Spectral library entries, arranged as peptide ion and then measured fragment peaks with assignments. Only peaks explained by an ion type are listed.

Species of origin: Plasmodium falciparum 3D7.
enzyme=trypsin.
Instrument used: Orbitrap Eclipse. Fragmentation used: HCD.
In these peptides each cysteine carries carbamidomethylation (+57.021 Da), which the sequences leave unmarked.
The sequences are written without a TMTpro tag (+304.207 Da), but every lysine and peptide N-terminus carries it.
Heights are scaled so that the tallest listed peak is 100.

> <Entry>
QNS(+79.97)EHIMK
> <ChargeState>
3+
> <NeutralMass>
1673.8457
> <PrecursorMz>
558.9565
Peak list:
1) mz:110.0712, relInt:100, annotation:H immonium
2) mz:223.1550, relInt:12, annotation:int. HI-28
3) mz:249.0979, relInt:6, annotation:int. EH-18
4) mz:251.1499, relInt:7, annotation:int. HI
5) mz:267.1086, relInt:7, annotation:int. EH
6) mz:305.2143, relInt:36, annotation:intact tag
7) mz:433.2733, relInt:24, annotation:b1
8) mz:441.7234, relInt:57, annotation:b5-98^2
9) mz:451.3203, relInt:61, annotation:y1
10) mz:526.2967, relInt:9, annotation:precursor-98^3
11) mz:547.3167, relInt:19, annotation:b2
12) mz:582.3610, relInt:89, annotation:y2
13) mz:616.3378, relInt:17, annotation:b3-98
14) mz:695.4454, relInt:37, annotation:y3
15) mz:745.3808, relInt:90, annotation:b4-98
16) mz:882.4386, relInt:15, annotation:b5-98
END
Confidence: secure

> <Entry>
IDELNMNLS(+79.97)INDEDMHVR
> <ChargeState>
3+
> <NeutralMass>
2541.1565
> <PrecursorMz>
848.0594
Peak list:
1) mz:110.0713, relInt:21, annotation:H immonium
2) mz:175.1187, relInt:23, annotation:y1
3) mz:228.1340, relInt:8, annotation:int. LN
4) mz:246.0905, relInt:12, annotation:int. NM
5) mz:274.1871, relInt:14, annotation:y2
6) mz:305.2142, relInt:21, annotation:intact tag
7) mz:390.3038, relInt:13, annotation:a1
8) mz:411.2458, relInt:19, annotation:y3
9) mz:418.2988, relInt:25, annotation:b1
10) mz:533.3256, relInt:45, annotation:b2
11) mz:542.2866, relInt:43, annotation:y4
12) mz:634.3737, relInt:11, annotation:a3
13) mz:657.3130, relInt:11, annotation:y5
14) mz:662.3683, relInt:100, annotation:b3
15) mz:747.4572, relInt:10, annotation:a4
16) mz:775.4526, relInt:44, annotation:b4
17) mz:786.3557, relInt:21, annotation:y6
18) mz:889.4951, relInt:62, annotation:b5
19) mz:901.3821, relInt:14, annotation:y7
20) mz:998.4027, relInt:10, annotation:y8-17
21) mz:1015.4255, relInt:37, annotation:y8
22) mz:1020.5359, relInt:9, annotation:b6
23) mz:1134.5770, relInt:13, annotation:b7
24) mz:1197.5309, relInt:16, annotation:y10-98
25) mz:1198.5334, relInt:18, annotation:y10-98 iso1
26) mz:1310.6163, relInt:10, annotation:y11-98
END
Confidence: secure

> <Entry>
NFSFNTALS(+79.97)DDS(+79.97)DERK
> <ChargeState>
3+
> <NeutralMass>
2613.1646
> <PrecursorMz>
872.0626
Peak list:
1) mz:120.0808, relInt:30, annotation:F immonium
2) mz:304.2140, relInt:25, annotation:y2^2
3) mz:305.2145, relInt:66, annotation:intact tag
4) mz:368.7357, relInt:100, annotation:y3^2
5) mz:419.2578, relInt:74, annotation:b1
6) mz:451.3205, relInt:84, annotation:y1
7) mz:460.7601, relInt:29, annotation:y5-98^2
8) mz:518.2741, relInt:56, annotation:y6-98^2
9) mz:538.3317, relInt:17, annotation:a2
10) mz:566.3270, relInt:32, annotation:b2
11) mz:653.3584, relInt:49, annotation:b3
12) mz:736.4646, relInt:44, annotation:y3
13) mz:800.4269, relInt:33, annotation:b4
14) mz:914.4698, relInt:32, annotation:b5
15) mz:1015.5186, relInt:20, annotation:b6
16) mz:1035.5381, relInt:17, annotation:y6-98
17) mz:1086.5532, relInt:23, annotation:b7
18) mz:1383.6849, relInt:22, annotation:b10-98
END
Confidence: secure